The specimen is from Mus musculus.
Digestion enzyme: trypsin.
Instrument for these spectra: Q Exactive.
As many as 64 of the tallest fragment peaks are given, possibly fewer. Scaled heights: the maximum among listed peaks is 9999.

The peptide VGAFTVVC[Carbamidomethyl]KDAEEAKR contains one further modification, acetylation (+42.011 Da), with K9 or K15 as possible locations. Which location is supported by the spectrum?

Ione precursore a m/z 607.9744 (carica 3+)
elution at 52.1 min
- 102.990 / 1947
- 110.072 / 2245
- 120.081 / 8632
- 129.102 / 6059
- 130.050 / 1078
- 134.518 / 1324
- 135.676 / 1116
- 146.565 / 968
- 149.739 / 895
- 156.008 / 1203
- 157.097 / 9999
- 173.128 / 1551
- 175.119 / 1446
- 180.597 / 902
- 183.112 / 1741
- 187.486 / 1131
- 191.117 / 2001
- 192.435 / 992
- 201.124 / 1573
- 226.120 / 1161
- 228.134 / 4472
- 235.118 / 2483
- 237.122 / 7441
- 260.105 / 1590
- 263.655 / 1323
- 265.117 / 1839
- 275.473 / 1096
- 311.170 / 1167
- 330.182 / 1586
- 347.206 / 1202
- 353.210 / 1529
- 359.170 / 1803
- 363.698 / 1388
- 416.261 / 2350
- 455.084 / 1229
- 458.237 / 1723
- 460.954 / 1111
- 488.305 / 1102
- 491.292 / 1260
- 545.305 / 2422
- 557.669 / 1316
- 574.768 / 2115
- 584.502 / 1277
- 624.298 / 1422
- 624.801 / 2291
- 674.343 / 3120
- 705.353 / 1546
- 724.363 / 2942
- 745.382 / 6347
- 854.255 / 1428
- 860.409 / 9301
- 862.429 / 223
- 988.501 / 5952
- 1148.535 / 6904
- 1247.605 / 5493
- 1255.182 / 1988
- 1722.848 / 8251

Modified at K15: VGAFTVVC[Carbamidomethyl]KDAEEAK[Acetyl]R. K15 fits y5 at 674.343, y6 at 745.382 and y7 at 860.409; the alternative, K9, fails to.

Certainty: 0.99
Peaks accounted for: 175.119 y1, 416.261 y3, 545.305 y4, 674.343 y5, 745.382 y6, 860.409 y7, 988.501 y8, 1148.535 y9, 574.768 y9^2, 1247.605 y10, 724.363 y12^2, 1722.848 y15, 157.097 b2, 228.134 b3, 458.237 b5-H2O, 129.102 a2, 173.128 int(TV-CO), 183.112 int(TV-H2O), 201.124 int(TV), 260.105 int(VC[Carbamidomethyl]), 120.081 imm F